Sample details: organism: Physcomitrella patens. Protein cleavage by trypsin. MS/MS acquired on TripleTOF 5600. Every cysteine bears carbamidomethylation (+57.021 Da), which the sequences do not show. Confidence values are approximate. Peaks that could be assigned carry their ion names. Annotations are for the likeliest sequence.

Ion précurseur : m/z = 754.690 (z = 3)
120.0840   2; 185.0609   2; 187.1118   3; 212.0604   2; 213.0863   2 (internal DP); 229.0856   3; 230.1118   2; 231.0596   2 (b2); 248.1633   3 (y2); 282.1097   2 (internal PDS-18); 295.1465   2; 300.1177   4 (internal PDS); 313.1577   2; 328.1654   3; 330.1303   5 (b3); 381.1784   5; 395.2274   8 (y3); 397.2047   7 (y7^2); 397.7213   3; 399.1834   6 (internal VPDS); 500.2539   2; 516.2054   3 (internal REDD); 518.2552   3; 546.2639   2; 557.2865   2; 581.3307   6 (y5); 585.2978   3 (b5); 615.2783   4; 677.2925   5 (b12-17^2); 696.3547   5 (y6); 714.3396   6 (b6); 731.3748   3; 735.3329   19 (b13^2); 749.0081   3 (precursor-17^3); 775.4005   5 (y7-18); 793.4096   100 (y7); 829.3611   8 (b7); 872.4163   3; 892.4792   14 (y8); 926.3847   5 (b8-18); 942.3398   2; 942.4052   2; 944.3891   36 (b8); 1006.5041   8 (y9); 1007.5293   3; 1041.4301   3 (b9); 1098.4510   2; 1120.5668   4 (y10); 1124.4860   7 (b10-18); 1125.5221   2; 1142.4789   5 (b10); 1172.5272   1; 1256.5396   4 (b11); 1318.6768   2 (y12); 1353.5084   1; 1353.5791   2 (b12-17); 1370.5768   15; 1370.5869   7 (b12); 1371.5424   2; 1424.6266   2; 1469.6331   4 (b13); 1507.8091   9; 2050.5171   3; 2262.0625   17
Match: DDVVREDDPTNNVPDSVFTK, 99%
Modifications: none; Elemental formula: C95H148N26O38; Explained intensity: 74%; Bond coverage: 15 of 19; Precursor neutral mass: 2261.048 Da; Residues whose order the peaks leave open: V4-R5, S16-V17, T19-K20